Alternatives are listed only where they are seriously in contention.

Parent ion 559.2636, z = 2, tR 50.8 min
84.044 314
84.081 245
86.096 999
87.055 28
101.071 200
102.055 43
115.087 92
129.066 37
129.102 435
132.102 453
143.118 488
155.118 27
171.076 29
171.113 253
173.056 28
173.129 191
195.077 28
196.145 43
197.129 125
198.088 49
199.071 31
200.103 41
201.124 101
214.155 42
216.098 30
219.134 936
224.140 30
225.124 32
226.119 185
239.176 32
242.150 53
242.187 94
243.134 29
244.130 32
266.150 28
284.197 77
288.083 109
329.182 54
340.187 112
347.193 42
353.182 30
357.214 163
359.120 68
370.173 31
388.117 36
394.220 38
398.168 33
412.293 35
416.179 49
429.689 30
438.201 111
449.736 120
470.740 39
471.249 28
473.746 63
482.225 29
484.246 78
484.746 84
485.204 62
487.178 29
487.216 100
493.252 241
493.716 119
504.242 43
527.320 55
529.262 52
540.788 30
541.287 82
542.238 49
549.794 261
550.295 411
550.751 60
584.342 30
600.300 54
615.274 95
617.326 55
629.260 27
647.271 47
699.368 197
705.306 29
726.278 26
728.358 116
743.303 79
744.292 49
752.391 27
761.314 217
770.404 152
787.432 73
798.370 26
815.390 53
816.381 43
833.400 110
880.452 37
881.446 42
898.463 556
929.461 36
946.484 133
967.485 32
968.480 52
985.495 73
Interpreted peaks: 132.102: y1 +L, 357.214: y3 +PQ, 242.150: b2 +QL, 647.271: b5 +EEM[+15.9949], 761.314: b6 +N, 243.134: y2-NH3, 340.187: y3-NH3, 224.140: b2-H2O, 225.124: b2-NH3, 353.182: b3-H2O, 482.225: b4-H2O, 629.260: b5-H2O, 743.303: b6-H2O, 744.292: b6-NH3, 101.071: a1, 214.155: a2, 550.751: prec-NH3++, 84.044: E-H2O immonium, 86.096: L/I immonium, 87.055: N immonium, 102.055: E immonium
Best candidate: QLEEM[+15.9949]NPQL (prob. 99%)
Modified residues: oxidation on M5 | Monoisotopic mass: 1116.5121 Da | Precursor mass error: +0.5 ppm | Intensity explained: 27% | Bond coverage: 4 of 8 | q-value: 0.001 | Neutral mass: 1116.513 Da | Residues the ladder does not order: Q1-L2, E3-M5, P7-Q8
Probable co-eluting peptide: GLLKDGDAQSL [z=2] - 171.113: b2, 219.134: y2, 284.197: b3, 347.193: y3, 412.293: b4, 527.320: b5, 584.342: b6, 699.368: b7, 705.306: y7, 770.404: b8, 833.400: y8, 898.463: b9, 946.484: y9, 985.495: b10

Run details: Sample from Homo sapiens. Protease treatment was omitted before the peptides were measured. Fragmentation: HCD; instrument: Orbitrap Fusion.